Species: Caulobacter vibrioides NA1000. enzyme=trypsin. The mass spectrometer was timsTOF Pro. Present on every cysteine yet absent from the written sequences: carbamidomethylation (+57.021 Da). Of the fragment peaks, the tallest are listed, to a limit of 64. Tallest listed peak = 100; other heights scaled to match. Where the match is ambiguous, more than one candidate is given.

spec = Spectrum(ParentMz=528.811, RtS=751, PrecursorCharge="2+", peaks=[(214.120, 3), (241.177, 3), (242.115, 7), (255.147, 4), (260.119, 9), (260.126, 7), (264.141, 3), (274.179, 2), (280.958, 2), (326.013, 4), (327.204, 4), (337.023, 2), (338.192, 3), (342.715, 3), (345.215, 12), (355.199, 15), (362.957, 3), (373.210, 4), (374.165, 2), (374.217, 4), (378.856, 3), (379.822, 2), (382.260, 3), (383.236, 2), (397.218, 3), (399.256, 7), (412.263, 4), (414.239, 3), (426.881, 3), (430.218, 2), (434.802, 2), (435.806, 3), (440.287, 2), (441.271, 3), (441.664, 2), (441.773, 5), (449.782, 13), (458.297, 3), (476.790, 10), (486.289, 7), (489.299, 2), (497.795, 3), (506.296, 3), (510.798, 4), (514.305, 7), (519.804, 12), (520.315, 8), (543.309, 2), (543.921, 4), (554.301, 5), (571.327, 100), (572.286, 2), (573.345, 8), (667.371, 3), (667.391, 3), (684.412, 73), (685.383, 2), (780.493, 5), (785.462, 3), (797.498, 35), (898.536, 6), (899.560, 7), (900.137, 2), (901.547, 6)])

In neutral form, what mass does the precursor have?
From (m/z − 1.00728) × 2 we get 1055.607 Da.

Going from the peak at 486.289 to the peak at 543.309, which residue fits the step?
The two peaks differ by 57.020; this matches glycine (G), residue mass 57.021.

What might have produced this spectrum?
SATLIGNKPR
How sure: confident
Alternatives: n/a

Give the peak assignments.
| m/z | ion |
|---|---|
| 242.115 | b3-H2O |
| 255.147 | y2-NH3 |
| 260.126 | b3 |
| 342.715 | y6++ |
| 345.215 | a4 |
| 355.199 | b4-H2O |
| 373.210 | b4 |
| 383.236 | y3-NH3 |
| 397.218 | GNKP internal |
| 399.256 | y7++ |
| 441.271 | y8-NH3++ |
| 449.782 | y8++ |
| 458.297 | a5 |
| 476.790 | y9-NH3++ |
| 486.289 | b5 |
| 514.305 | y4 |
| 519.804 | parent-H2O++ |
| 543.309 | b6 |
| 554.301 | y5-NH3 |
| 571.327 | y5 |
| 667.391 | y6-NH3 |
| 684.412 | y6 |
| 785.462 | b8 |
| 797.498 | y7 |
| 898.536 | y8 |

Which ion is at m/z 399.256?
That's y7++ at m/z 399.256, in other words the last 7 residues (LIGNKPR), charge 2+.